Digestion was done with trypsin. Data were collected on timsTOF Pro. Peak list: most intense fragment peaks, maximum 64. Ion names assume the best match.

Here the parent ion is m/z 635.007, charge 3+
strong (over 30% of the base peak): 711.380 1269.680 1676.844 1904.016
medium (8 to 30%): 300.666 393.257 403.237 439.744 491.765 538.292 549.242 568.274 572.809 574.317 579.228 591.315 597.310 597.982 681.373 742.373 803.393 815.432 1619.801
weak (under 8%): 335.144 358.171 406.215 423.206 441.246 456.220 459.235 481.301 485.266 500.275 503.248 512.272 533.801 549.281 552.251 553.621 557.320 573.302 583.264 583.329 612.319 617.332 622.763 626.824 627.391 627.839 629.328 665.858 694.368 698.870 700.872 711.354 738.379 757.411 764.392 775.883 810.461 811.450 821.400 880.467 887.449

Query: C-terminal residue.
Lysine [K].

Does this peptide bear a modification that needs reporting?
Nope.

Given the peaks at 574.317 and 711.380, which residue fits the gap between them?
Observed difference: 137.063. Matching residue: histidine (H). Residue mass: 137.059.

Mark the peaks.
[(574.317, "y6"), (711.380, "y7"), (810.461, "y8"), (441.246, "y9 2+"), (612.319, "y12 2+"), (1619.801, "y16"), (1676.844, "y17"), (597.310, "y18 3+"), (700.872, "b14 2+"), (757.411, "b15 2+"), (485.266, "y5-H2O"), (503.248, "b10-NH3 2+"), (629.328, "p-NH3 3+")]

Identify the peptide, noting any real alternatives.
IIGHSATLNDAVHALDGAK
Probability: 0.99